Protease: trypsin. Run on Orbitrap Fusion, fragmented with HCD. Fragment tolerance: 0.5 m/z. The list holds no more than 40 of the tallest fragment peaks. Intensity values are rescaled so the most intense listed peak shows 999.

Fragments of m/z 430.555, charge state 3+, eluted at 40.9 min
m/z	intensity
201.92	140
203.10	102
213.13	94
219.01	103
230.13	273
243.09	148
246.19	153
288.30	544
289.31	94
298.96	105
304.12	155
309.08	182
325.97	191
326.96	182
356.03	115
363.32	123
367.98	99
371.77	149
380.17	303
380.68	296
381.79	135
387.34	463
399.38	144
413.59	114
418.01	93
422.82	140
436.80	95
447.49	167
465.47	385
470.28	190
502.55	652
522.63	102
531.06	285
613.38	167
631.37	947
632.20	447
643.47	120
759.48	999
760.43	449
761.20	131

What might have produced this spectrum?
NDMGIKEDVLR [very high]

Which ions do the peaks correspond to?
{"213.13": "b2-NH3", "230.13": "b2", "288.30": "y2", "380.17": "y6 2+", "387.34": "y3", "436.80": "y7 2+", "465.47": "y8 2+", "531.06": "y9 2+", "631.37": "y5", "632.20": "y5 13C", "759.48": "y6", "760.43": "y6 13C"}

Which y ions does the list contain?
y2, y3, y5, y6, y7, y8 and y9.

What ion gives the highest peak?
The peak at m/z 759.48 belongs to y6, i.e. the last 6 residues (KEDVLR), charge 1+.

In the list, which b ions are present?
b2.